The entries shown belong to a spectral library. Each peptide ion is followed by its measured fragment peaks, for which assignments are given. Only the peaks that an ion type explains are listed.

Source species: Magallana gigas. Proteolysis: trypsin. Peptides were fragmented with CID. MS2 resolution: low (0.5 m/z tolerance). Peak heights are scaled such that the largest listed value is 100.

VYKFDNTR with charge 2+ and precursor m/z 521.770
m/z 235.17 I 9 = a2
m/z 263.15 I 5 = b2
m/z 276.27 I 2 = y2
m/z 390.86 I 100 = y6++
m/z 472.50 I 34 = y7++
m/z 505.35 I 23 = y4
m/z 506.41 I 4 = y4 M+1
m/z 513.16 I 15 = prec-H2O++
m/z 538.41 I 8 = b4
m/z 539.45 I 2 = b4 M+1
m/z 652.36 I 76 = y5
m/z 780.47 I 38 = y6
m/z 781.49 I 12 = y6 M+1
ID confidence: 99%

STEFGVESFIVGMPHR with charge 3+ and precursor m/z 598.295
m/z 300.26 I 5 = b3-H2O
m/z 318.14 I 3 = b3
m/z 409.33 I 10 = y3
m/z 410.35 I 2 = y3 M+1
m/z 447.28 I 3 = b4-H2O
m/z 465.24 I 4 = b4
m/z 540.38 I 9 = y4
m/z 577.91 I 9 = y10-H2O++
m/z 586.76 I 20 = y10++
m/z 621.31 I 5 = b6
m/z 636.64 I 7 = y11++
m/z 665.12 I 42 = y12++
m/z 696.49 I 9 = y6
m/z 697.52 I 3 = y6 M+1
m/z 738.68 I 61 = y13++
m/z 803.21 I 100 = y14++
m/z 809.56 I 3 = y7
ID confidence: 99%